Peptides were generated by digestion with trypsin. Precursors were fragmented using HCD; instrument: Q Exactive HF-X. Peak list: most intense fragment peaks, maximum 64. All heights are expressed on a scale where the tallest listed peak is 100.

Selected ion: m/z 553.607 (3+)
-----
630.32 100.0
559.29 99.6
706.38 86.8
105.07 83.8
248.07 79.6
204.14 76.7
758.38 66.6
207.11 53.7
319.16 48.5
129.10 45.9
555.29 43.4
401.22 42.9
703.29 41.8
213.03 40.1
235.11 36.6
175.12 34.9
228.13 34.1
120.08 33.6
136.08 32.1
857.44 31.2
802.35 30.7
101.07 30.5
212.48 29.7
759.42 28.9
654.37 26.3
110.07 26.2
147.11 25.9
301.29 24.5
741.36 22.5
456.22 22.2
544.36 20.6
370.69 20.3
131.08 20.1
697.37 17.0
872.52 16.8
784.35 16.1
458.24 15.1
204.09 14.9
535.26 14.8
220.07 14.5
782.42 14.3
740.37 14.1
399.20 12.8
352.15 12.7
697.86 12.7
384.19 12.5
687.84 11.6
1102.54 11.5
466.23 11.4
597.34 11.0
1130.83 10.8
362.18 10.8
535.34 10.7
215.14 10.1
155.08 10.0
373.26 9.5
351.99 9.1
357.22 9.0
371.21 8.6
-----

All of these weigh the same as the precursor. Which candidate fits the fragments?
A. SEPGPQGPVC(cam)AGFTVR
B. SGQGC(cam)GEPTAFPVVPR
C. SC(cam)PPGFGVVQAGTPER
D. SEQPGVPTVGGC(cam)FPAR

Candidate C. b and y ions with a match: 1 for A, 1 for B, 10 for C and 1 for D.

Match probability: 0.99
Fragment matches: Imm-Q at 101.07, Imm-F at 120.08, internal PG at 155.08, y(1) at 175.12, a(2) at 220.07, internal VQ at 228.13, b(2) at 248.07, y(7)-18^2 at 370.69, y(3)-17 at 384.19, internal PPGF at 399.20, y(3) at 401.22, internal PPGFG at 456.22, internal PPGFGV at 555.29, y(5) at 559.29, y(6) at 630.32, y(14)-18^2 at 697.37, y(14)-17^2 at 697.86, b(7) at 703.29, y(14)^2 at 706.38, y(7)-18 at 740.37, y(7)-17 at 741.36, y(7) at 758.38, b(8)-18 at 784.35, b(8) at 802.35, y(8) at 857.44